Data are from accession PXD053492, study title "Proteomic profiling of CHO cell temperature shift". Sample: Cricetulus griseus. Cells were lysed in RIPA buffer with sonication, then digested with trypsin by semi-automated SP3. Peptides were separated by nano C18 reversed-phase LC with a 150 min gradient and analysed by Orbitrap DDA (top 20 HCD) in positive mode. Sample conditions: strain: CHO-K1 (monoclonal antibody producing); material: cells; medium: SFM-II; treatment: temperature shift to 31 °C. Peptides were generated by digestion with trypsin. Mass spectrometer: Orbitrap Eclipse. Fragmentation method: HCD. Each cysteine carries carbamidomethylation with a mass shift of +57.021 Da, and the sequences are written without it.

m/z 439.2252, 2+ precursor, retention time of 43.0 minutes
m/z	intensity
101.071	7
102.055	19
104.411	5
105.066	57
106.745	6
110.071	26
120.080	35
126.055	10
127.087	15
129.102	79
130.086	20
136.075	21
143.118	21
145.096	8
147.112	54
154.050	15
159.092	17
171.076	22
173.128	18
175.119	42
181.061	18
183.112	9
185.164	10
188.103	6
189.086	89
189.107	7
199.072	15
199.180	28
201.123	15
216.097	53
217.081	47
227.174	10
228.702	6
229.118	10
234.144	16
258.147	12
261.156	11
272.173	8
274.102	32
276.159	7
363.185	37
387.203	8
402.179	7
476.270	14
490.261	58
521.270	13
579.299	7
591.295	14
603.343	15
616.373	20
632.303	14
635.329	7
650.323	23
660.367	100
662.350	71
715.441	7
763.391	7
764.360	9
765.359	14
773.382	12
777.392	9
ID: SQWLSEK - near certain
Mods: none
Elemental formula: C39H60N10O13
Monoisotopic mass: 876.4341 Da
Matched intensity: 32%
Cleavages seen: 5 of 6
Observed mass: 876.436 Da
Explained peaks: y1-H2O+ = 129.102 | y5+ = 662.350 | y1+ = 147.112 | b2+ = 216.097 | y3+ = 363.185 | y1-NH3+ = 130.086 | imm E = 102.055 | imm W = 159.092 | b2-NH3+ = 199.072 | y4+ = 476.270 | y2-H2O+ = 258.147 | y6-NH3+ = 773.382 | internal WLS = 387.203 | y2+ = 276.159 | b3+ = 402.179 | imm Q = 101.071 | a2+ = 188.103
Likely interfering peptide: SEGISLDR, 2+, precursor 438.72. Ions: y1+ = 175.119 | b2+ = 217.081 | b3+ = 274.102 | y4+ = 490.261 | y5+ = 603.343 | y6+ = 660.367